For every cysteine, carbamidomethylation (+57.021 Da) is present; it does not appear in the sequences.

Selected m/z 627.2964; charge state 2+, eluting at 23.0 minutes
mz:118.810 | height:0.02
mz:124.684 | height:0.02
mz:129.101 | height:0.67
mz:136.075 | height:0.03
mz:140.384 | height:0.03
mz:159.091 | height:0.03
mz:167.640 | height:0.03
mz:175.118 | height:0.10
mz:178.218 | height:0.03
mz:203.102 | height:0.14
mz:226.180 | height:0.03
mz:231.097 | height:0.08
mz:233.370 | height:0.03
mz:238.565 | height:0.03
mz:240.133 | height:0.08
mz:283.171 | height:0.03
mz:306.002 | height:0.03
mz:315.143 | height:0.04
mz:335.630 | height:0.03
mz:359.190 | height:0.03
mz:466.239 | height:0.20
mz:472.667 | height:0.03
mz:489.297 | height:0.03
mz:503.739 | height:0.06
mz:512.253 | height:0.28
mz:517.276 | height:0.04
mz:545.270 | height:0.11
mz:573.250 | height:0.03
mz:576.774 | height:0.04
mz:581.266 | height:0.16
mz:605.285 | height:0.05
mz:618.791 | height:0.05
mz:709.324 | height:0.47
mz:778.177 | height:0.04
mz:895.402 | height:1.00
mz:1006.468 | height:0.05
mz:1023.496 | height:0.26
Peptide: TEKWQDQYR (99%)
Modifications: none
Chemical formula: C55H80N16O18
Calculated mass: 1252.5836 Da
Backbone bonds with an ion: 7 of 8
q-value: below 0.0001
Protein match: histidine kinase (Fjoh_4936, A5FA33)
Species: Flavobacterium johnsoniae
Assignments:
mz,ion
895.402,y6+
709.324,y5+
512.253,y7++
1023.496,y7+
466.239,y3+
581.266,y4+
203.102,a2+
545.270,b4+
175.118,y1+
231.097,b2+
503.739,y7-NH3++
1006.468,y7-NH3+
576.774,y8++
517.276,a4+
315.143,internal WQ
359.190,b3+
159.091,imm. W
136.075,imm. Y

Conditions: Species sampled: Flavobacterium johnsoniae UW101. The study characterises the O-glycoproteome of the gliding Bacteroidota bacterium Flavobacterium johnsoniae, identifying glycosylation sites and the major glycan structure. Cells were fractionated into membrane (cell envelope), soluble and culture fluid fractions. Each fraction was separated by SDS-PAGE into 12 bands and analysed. Experimental condition: strain: UW101; extract: SDS-PAGE gel bands, trypsin digest. Proteolysis was carried out with trypsin. The measurements were made on Orbitrap Fusion Lumos.